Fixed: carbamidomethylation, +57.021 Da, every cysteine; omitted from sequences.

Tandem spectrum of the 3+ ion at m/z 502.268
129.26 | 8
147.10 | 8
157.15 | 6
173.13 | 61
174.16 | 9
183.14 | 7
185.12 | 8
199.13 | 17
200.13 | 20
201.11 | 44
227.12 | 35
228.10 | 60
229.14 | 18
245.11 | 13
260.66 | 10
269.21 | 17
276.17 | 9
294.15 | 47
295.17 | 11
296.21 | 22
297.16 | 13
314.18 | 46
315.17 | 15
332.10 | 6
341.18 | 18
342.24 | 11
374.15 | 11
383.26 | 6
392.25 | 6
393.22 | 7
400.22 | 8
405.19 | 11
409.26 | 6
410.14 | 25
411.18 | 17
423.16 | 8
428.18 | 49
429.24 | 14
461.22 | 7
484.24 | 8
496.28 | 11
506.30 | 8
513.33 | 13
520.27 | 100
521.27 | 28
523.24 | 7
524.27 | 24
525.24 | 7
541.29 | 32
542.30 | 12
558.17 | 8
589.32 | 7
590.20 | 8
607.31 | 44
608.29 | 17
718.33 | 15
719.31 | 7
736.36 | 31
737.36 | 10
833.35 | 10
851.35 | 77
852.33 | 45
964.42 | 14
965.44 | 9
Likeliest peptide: SLINILDESPEFK
Certainty: near certain
Mods: none
Elemental formula: C68H109N15O23
Bond coverage: 11 of 12
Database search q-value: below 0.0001
From protein: ATP synthase subunit delta (atpH, Q112Z5)
Location: 35-47
Taxon: Trichodesmium erythraeum
Neutral mass: 1503.782 Da
Order taken from the database: S1-L2
Assignments: y1+ (147.10); a2+ (173.13); b2-H2O+ (183.14); b2+ (201.11); y4++ (260.66); y2-H2O+ (276.17); y2+ (294.15); b3-H2O+ (296.21); b3+ (314.18); a4+ (400.22); y3-H2O+ (405.19); b4-H2O+ (410.14); y3+ (423.16); b4+ (428.18); b4+ isotope (429.24); b9-H2O++ (484.24); precursor-H2O+++ (496.28); a5+ (513.33); y4+ (520.27); y4+ isotope (521.27); b5-H2O+ (523.24); b5-NH3+ (524.27); b5-NH3+ isotope (525.24); b5+ (541.29); b5+ isotope (542.30); y5-H2O+ (589.32); y5+ (607.31); y5+ isotope (608.29); y6-H2O+ (718.33); y6+ (736.36); y6+ isotope (737.36); y7-H2O+ (833.35); y7+ (851.35); y7+ isotope (852.33); y8+ (964.42); y8+ isotope (965.44)

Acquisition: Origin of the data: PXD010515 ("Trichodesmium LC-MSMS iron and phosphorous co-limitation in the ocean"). The material is from Trichodesmium erythraeum IMS101. Trichodesmium erythraeum IMS101 was grown under replete, iron-limited, phosphorus-limited and Fe/P co-limited conditions. Cell lines had been selected under 380 or 750 ppm CO2 for about 7 years. The study compares label-free proteomes across nutrient and CO2 treatments with three biological replicates each. The peptides come from proteins digested with trypsin. MS instrument: Orbitrap Fusion. Fragments were measured at unit resolution, so match them within 0.5 m/z.